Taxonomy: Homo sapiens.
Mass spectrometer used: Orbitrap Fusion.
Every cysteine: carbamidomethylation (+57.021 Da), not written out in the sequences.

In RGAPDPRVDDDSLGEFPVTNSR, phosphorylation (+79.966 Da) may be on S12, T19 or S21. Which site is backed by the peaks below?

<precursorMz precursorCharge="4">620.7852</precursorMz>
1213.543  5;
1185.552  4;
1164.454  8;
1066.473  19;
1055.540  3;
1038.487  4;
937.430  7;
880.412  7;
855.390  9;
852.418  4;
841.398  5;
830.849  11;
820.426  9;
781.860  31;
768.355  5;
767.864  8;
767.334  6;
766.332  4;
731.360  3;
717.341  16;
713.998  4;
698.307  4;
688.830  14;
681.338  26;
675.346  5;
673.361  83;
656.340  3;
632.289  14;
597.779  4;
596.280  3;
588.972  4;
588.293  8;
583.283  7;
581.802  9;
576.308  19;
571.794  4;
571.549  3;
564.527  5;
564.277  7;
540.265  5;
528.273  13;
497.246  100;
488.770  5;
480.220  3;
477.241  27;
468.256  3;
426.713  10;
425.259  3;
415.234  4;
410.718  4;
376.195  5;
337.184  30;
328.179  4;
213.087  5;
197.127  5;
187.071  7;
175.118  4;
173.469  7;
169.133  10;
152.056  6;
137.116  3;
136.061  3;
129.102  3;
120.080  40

Looking at y6 2+ at 337.184, y4 at 477.241 and y6 at 673.361, the match is with S12, not with T19. Placement on S12 fits y6 2+ at 337.184, y4 at 477.241 and y6 at 673.361; placement on S21 does not. The modification is assigned to S12: RGAPDPRVDDDS(+79.97)LGEFPVTNSR.

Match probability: 99%
Interpreted peaks: imm. F (120.080) | int. PV-CO (169.133) | y1 (175.118) | int. GE (187.071) | int. PV (197.127) | int. PD (213.087) | y6-H2O 2+ (328.179) | y6 2+ (337.184) | y3 (376.195) | y7 2+ (410.718) | int. DPRV (468.256) | y4 (477.241) | b5-NH3 (480.220) | b5 (497.246) | b10 2+ (540.265) | y5 (576.308) | int. PRVDD (583.283) | b11 2+ (597.779) | b12-H3PO4 2+ (632.289) | y6-NH3 (656.340) | y6 (673.361) | b13-H3PO4 2+ (688.830) | int. PRVDDD (698.307) | b14-H3PO4 2+ (717.341) | b14 2+ (766.332) | b15-H3PO4 2+ (781.860) | y7 (820.426) | b15 2+ (830.849) | b16-H3PO4 2+ (855.390)